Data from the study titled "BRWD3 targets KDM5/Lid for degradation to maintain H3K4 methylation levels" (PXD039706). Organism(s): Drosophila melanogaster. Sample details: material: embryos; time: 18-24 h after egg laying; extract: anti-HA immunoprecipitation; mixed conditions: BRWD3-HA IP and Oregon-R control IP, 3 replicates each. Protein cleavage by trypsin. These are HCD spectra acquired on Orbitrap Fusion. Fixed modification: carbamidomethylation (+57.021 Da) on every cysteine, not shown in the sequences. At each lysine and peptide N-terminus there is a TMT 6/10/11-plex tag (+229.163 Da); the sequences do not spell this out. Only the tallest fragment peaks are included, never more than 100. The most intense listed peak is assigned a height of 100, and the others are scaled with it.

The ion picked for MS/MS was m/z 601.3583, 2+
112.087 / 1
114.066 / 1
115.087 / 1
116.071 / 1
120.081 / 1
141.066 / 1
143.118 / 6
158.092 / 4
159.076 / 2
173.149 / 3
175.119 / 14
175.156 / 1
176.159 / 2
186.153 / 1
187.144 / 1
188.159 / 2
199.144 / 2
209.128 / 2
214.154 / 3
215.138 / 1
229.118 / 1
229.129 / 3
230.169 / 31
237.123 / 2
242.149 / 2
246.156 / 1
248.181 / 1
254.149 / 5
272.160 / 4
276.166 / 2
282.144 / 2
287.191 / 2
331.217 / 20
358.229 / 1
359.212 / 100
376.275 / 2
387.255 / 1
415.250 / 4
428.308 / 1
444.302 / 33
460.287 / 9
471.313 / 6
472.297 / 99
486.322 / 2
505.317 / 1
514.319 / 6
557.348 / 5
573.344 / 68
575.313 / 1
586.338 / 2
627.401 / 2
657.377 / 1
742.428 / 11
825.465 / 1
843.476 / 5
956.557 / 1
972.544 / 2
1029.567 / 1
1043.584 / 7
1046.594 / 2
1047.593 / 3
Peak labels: Imm-R-NH3 112.087 | y1-NH3 158.092 | y1 175.119 | y2-NH3 229.129 | whole tag 230.169 | y2 246.156 | b1 287.191 | a2 387.255 | b2 415.250 | y4 460.287 | a3 486.322 | b3 514.319 | y5 575.313 | b4 627.401 | b5 742.428 | b6-H2O 825.465 | b6 843.476 | b7 956.557
Putative peptide: GQVLDTLAR
How sure: 0.90
Next best: none in contention
Chemical formula: C49[13C]4H93N14[15N]O16; Monoisotopic mass: 1200.7029 Da; Bonds covered: 8 of 8; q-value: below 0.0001; Organism: Drosophila melanogaster; Measured neutral mass: 1200.702 Da; Residues whose order the peaks leave open: none